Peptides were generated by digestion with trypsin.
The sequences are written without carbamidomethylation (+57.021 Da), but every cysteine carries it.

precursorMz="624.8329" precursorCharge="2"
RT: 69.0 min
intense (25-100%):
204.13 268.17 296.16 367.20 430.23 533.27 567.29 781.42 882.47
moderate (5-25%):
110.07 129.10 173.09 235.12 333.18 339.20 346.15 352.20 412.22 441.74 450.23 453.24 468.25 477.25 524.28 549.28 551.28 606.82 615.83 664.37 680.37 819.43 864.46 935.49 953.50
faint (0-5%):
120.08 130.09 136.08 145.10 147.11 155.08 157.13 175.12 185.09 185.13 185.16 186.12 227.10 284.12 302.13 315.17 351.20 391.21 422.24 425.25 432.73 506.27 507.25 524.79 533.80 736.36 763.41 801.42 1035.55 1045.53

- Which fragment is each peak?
  430.23 is y4, 296.16 is b3, 882.47 is y8, 781.42 is y7, 567.29 is y5, 367.20 is b4, 204.13 is y2, 268.17 is a3, 953.50 is y9, 549.28 is y5-H2O, 551.28 is b6-H2O, 680.37 is y6, 468.25 is b5, 819.43 is b8, 441.74 is y8++, 453.24 is TTIH internal, 477.25 is y9++, 339.20 is a4, 664.37 is b7-H2O, 450.23 is b5-H2O, 110.07 is immonium H, 615.83 is precursor-H2O++, 352.20 is TIH internal, 173.09 is AT internal, 412.22 is y4-H2O, 129.10 is y1-H2O, 864.46 is y8-H2O, 333.18 is y3, 935.49 is y9-H2O, 235.12 is HP internal, 147.11 is y1, 185.13 is AL internal, 315.17 is y3-H2O, 524.79 is y10-H2O++, 391.21 is y7++, 763.41 is y7-H2O, 1045.53 is b10, 801.42 is b8-H2O, 145.10 is AT-CO internal, 130.09 is y1-NH3, 186.12 is y2-H2O, 432.73 is y8-H2O++, 157.13 is AL-CO internal, 284.12 is PEG internal, 155.08 is a2, 227.10 is PE internal, 533.80 is y10++

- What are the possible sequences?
    [Gln->pyro-Glu]-QALATTIHPEGK	99%

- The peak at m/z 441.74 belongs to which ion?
  The identity of the m/z 441.74 peak is y8++: the last 8 residues (TTIHPEGK), charge 2+.

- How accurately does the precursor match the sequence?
  m/z (calc) = 624.8328; error = +0.2 ppm.